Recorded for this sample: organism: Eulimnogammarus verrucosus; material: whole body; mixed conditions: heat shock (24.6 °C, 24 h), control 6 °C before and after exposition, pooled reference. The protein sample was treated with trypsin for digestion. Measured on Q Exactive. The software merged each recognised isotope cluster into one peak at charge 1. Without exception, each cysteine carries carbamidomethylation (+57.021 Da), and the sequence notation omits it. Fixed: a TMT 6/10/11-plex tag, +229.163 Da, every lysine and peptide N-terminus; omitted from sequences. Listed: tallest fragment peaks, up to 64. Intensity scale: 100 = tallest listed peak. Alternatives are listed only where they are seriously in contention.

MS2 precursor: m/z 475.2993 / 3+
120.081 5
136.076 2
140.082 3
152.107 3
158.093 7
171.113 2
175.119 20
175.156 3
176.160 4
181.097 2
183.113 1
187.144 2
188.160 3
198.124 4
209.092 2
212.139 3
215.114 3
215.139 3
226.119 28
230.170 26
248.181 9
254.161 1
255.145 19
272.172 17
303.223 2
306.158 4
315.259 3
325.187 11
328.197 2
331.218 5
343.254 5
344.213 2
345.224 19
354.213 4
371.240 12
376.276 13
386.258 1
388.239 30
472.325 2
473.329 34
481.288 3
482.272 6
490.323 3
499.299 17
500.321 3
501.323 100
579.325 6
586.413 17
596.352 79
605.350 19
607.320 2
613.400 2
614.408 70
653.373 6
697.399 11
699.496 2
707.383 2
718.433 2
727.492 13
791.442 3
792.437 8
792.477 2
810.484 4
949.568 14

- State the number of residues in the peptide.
  11 amino acid residues.

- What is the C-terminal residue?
  The residue is arginine (R).

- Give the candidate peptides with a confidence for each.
  TGLILTPQVPR
ID confidence: almost certain

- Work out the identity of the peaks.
  501.323 = b3+, 596.352 = y5+, 614.408 = b4+, 473.329 = a3+, 388.239 = b2+, 226.119 = internal-PQ, 230.170 = tag ion, 175.119 = y1+, 255.145 = y2-NH3+, 272.172 = y2+, 586.413 = a4+, 499.299 = y4+, 727.492 = b5+, 371.240 = y3+, 325.187 = internal-PQV, 697.399 = y6+, 158.093 = y1-NH3+, 482.272 = y4-NH3+, 579.325 = y5-NH3+, 331.218 = b1+, 810.484 = y7+, 354.213 = y3-NH3+, 198.124 = internal-PQ-CO, 481.288 = y4-H2O+, 215.139 = internal-LT, 699.496 = a5+, 792.477 = y7-H2O+, 303.223 = a1+, 171.113 = internal-GL, 187.144 = internal-LT-CO, 254.161 = y2-H2O+

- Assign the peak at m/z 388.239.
  The annotation at m/z 388.239 is b2+, which stands for the first 2 residues (TG), charge 1+.

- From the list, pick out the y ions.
  y1, y2, y3, y4, y5, y6 and y7.